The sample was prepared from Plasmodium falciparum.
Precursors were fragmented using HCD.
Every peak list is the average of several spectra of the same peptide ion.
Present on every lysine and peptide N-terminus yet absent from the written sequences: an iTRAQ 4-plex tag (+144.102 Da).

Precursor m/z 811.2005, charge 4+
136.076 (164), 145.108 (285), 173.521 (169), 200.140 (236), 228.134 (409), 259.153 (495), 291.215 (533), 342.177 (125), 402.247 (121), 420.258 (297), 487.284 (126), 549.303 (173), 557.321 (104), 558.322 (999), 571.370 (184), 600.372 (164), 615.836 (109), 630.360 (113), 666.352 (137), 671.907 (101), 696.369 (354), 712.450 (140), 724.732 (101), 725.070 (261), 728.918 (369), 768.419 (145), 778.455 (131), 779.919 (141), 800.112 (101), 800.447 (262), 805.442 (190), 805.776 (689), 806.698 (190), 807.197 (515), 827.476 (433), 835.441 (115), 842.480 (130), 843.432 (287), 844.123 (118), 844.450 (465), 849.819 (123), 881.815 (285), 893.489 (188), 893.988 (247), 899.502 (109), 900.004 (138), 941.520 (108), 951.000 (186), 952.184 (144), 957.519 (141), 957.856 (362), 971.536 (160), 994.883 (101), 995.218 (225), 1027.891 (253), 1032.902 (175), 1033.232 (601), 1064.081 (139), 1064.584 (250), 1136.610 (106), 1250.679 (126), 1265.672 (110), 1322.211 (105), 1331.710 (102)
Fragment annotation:
y1: 291.215
y2: 420.258
y3: 549.303
y4: 696.369
y5: 843.432
y6++: 558.322
y7++: 615.836
y8: 1331.710
y8++: 666.352
y10++: 779.919
y12++: 893.489
y13++: 951.000
y14+++: 725.070
y16+++: 805.776
y17++: 1265.672
y17+++: 844.123
y18++: 1322.211
y18+++: 881.815
y20+++: 957.519
y21+++: 995.218
b1: 259.153
b5: 712.450
b6: 827.476
b10++: 728.918
b11++: 778.455
b12++: 842.480
b13++: 899.502
b16++: 1064.081
b17+++: 800.447
b20+++: 941.520
y2-H2O: 402.247
y11-NH3++: 835.441
precursor-H2O++++: 806.698
int(LN-CO): 200.140
int(LN): 228.134
int(VQN): 342.177
int(DLEK): 630.360
tag ion: 145.108
y12++ iso1: 893.988
b13++ iso1: 900.004
y20+++ iso1: 957.856
b16++ iso1: 1064.584
Proposed sequence: NLNIIDLEKDVQNLTDKFFEEK (prob. 99%)
PTMs: only the fixed ones
Molecular formula: C135[13C]12H237N33[15N]4O44
Calculated monoisotopic mass: 3240.7729 Da
Cleavages seen: 19 of 21
Order not fixed by the main ion series: N3-I4, L7-E8